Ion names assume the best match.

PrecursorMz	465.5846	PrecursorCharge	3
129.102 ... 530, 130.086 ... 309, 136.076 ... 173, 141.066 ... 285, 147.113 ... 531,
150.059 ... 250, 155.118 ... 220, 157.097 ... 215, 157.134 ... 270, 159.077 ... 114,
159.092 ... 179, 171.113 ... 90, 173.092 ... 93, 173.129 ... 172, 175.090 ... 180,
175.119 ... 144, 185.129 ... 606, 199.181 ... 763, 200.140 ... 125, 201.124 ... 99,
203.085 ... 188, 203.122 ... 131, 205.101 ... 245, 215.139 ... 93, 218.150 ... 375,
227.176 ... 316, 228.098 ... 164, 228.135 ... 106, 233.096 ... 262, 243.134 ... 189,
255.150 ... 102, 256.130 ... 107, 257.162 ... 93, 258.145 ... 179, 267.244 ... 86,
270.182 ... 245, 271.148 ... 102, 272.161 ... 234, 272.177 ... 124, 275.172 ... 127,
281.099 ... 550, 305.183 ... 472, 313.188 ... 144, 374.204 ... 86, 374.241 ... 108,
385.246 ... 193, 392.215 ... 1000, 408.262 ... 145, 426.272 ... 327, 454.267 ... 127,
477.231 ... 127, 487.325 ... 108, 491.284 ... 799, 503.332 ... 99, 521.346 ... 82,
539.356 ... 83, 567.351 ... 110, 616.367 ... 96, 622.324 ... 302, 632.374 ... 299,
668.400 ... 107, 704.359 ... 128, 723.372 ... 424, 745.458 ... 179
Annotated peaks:
y1 +K	147.113
y2 +A	218.150
y3 +S	305.183
y4 +S	392.215
y5 +V	491.284
y6 +M	622.324
y7 +T	723.372
b1 +[Carbamidomethyl]-L	171.113
y1-H2O	129.102
y1-NH3	130.086
y2-H2O	200.140
y2-NH3	201.124
y4-H2O	374.204
Ranked matches:
1. [Carbamidomethyl]-LLGMSITMVSSAK	60%
2. LLGM[Carbamidomethyl]SITMVSSAK	10%
Same sequence; the site is what is uncertain.
Neutral mass: 1393.732 Da

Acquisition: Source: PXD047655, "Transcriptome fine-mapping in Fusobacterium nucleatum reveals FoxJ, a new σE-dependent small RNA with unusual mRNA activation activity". Material from Fusobacterium nucleatum subsp. nucleatum ATCC 23726 was analysed. Recorded for this sample: strain: ATCC 23726; material: cells; genome: NZ_CP028109.1. The protease here was trypsin. For these measurements the instrument was Orbitrap Fusion and fragmentation was done by HCD.